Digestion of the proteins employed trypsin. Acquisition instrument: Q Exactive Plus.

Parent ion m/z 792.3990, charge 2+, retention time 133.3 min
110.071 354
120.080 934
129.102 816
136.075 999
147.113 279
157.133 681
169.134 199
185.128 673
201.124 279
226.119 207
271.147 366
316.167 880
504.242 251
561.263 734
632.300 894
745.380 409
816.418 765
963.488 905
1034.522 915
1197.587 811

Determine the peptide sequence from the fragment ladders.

A precursor at m/z 792.3990 with charge 2+ means a neutral mass of 1582.783 Da.

y ions in order from the C-terminus, measured from water plus a proton (19.018):
y1 147.113: +128.095 = K
y 504.242: +357.129 = an unassigned stretch
y 561.263: +57.021 = G
y 632.300: +71.037 = A
y 745.380: +113.080 = L/I
y 816.418: +71.038 = A
y 963.488: +147.070 = F
y 1034.522: +71.034 = A
y 1197.587: +163.065 = Y
Difference between MH+ and the last y ion: 386.20 = an unassigned stretch

The b-ion series, read from the N-terminus, with a start of 1.007 (one proton):
b2 185.128: +184.121 = maybe A + L/I; order not shown
b3 316.167: +131.039 = M

Across the two ladders, b 316.167 to the complement of y 1197.587: 71.04 = A

Together the steps give [184.121]MAYAFALAG[357.129]K, with each open stretch written as its mass. Any L could be I.

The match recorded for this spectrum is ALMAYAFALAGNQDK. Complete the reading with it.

Gap 184.121 -> AL (184.121)
Gap 357.129 -> NQD (357.128)
Peptide mass: 1582.781 Da (calculated).

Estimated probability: 0.99
Ions assigned: 120.080 -> imm. F | 129.102 -> y1-H2O | 136.075 -> imm. Y | 147.113 -> y1 | 157.133 -> a2 | 185.128 -> b2 | 316.167 -> b3 | 504.242 -> y4 | 561.263 -> y5 | 632.300 -> y6 | 745.380 -> y7 | 816.418 -> y8 | 963.488 -> y9 | 1034.522 -> y10 | 1197.587 -> y11